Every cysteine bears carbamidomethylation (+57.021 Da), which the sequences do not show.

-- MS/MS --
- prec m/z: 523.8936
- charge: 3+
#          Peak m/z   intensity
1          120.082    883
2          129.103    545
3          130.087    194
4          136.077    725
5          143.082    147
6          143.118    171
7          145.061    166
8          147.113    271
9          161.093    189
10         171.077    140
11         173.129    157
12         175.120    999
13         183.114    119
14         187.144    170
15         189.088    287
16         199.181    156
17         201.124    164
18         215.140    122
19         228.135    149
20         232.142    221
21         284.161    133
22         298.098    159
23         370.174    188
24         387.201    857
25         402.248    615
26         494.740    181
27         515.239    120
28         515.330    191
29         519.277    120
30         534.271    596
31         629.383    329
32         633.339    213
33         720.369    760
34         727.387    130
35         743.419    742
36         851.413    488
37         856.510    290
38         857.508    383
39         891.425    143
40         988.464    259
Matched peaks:
y1+: 175.120
y3+: 387.201
y4+: 534.271
y5+: 633.339
y6+: 720.369
y7+: 851.413
y8+: 988.464
y8++: 494.740
b2+: 145.061
y3-NH3+: 370.174
int CH: 298.098
imm(F): 120.082
imm(Y): 136.077
Best match: GSNYCHMSVFPDR (confidence 99%)
Mods: only the fixed ones; Molecular formula: C66H96N20O21S2; Calculated mass: 1568.6500 Da; Error: +5.7 ppm; Intensity explained: 50%

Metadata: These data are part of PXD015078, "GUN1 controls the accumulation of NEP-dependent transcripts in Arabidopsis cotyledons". Sample source (organism): Arabidopsis thaliana. Digest: trypsin. What were the spectra measured on? Q Exactive.